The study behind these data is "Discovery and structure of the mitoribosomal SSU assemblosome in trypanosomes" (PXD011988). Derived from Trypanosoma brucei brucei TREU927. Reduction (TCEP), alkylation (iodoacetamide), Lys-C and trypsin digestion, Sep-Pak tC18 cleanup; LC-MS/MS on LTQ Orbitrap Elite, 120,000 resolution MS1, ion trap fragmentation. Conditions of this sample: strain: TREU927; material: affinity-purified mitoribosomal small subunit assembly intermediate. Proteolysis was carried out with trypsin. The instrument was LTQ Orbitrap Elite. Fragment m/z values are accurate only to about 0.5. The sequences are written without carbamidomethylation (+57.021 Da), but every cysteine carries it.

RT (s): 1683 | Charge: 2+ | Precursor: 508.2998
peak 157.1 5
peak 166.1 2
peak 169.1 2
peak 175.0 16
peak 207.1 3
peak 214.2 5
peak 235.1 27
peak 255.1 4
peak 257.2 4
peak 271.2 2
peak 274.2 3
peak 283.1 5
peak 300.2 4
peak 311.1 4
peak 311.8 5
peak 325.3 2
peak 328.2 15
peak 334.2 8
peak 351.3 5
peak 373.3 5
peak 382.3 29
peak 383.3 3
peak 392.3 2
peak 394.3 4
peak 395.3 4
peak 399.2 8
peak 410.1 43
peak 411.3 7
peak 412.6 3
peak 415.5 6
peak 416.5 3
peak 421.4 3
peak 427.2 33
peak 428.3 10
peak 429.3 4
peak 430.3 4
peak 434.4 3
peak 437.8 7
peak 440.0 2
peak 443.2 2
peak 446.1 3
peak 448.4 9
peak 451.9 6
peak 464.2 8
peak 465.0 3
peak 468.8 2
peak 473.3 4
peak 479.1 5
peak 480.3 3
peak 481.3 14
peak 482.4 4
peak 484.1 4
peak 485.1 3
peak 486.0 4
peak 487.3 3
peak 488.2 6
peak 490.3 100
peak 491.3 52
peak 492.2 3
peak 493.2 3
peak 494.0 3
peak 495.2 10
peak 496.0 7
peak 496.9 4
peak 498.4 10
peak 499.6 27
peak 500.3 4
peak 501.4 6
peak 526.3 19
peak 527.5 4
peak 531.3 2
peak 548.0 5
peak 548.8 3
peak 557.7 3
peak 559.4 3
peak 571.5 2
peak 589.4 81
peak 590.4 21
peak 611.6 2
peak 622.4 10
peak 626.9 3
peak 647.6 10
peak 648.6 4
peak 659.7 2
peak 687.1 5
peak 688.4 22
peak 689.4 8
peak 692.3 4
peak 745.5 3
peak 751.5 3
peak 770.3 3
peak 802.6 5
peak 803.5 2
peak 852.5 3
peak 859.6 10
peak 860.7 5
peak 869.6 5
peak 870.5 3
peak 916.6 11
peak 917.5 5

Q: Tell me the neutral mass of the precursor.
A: 1014.585 Da, found by subtracting 1.00728 from the m/z and multiplying the difference by 2.

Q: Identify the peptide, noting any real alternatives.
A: VGGNVVPFVK
Reliability: 99%

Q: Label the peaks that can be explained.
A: 490.3 [y4] | 589.4 [y5] | 410.1 [b5-NH3] | 427.2 [b5] | 499.6 [prec-H2O^2] | 688.4 [y6] | 590.4 [y5+i] | 526.3 [b6] | 328.2 [b4] | 916.6 [y9] | 428.3 [b5+i] | 859.6 [y8] | 689.4 [y6+i] | 411.3 [b5-NH3+i] | 869.6 [b9] | 214.2 [b3] | 917.5 [y9+i] | 802.6 [y7] | 860.7 [y8+i] | 157.1 [b2] | 311.1 [b4-NH3] | 527.5 [b6+i] | 473.3 [y4-NH3] | 300.2 [a4] | 852.5 [b9-NH3] | 870.5 [b9+i] | 803.5 [y7+i]

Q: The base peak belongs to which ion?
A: Ion y4 is the peak at m/z 490.3: the last 4 residues (PFVK), charge 1+.

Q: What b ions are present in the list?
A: b2, b3, b4, b5, b6 and b9.